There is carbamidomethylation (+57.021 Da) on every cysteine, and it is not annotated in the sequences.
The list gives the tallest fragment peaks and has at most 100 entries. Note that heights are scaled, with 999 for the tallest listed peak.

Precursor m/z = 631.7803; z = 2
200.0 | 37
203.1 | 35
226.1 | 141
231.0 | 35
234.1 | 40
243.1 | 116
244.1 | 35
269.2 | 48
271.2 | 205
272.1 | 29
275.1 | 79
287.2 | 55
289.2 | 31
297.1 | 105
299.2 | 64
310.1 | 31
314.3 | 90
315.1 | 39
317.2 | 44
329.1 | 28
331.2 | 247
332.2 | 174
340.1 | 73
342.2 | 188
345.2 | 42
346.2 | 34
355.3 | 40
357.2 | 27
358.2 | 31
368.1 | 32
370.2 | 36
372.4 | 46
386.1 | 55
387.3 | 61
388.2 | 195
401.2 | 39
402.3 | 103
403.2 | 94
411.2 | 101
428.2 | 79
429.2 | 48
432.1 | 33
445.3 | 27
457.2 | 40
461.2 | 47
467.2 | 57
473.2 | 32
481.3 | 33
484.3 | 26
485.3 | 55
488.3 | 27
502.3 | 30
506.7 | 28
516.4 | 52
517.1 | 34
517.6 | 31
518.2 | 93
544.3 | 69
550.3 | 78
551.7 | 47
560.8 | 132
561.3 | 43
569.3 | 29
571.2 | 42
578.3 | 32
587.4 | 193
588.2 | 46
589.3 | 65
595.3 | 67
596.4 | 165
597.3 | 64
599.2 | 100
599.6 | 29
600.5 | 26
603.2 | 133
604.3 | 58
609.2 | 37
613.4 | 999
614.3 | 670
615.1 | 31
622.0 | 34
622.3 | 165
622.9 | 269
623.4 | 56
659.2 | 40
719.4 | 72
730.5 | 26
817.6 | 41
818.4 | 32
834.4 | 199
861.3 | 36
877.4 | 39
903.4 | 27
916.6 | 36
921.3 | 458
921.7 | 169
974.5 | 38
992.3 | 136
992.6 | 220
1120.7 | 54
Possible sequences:
1. AAGAASDDSDINR, probability 99%
Formula: C48H79N17O23 | Calculated mass: 1261.5535 Da | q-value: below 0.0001 | Protein's organism: Prymnesium parvum | Measured neutral mass: 1261.546 Da
Fragment matches: 200.0: b3; 243.1: a4; 271.2: b4; 289.2: y2; 314.3: a5; 342.2: b5; 402.3: y3; 411.2: b6-H2O; 544.3: b7; 560.8: y11²⁺; 587.4: y5-NH3 or y12-H2O²⁺; 596.4: y12²⁺; 622.9: precursor-H2O²⁺; 659.2: b8; 719.4: y6; 834.4: y7; 861.3: b10; 903.4: y8-H2O; 921.3: y8; 992.6: y9; 1120.7: y11

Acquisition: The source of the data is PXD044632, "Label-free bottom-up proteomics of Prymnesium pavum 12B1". The sample under study is from Prymnesium parvum. Recorded for this sample: strain: 12B1; material: lyophilized cell pellet; extract: tryptic peptides (urea/SDS lysate). Proteins were cut into peptides with trypsin. Note that the data were acquired on Orbitrap Fusion with CID fragmentation. Fragments were measured at unit resolution, so match them within 0.5 m/z.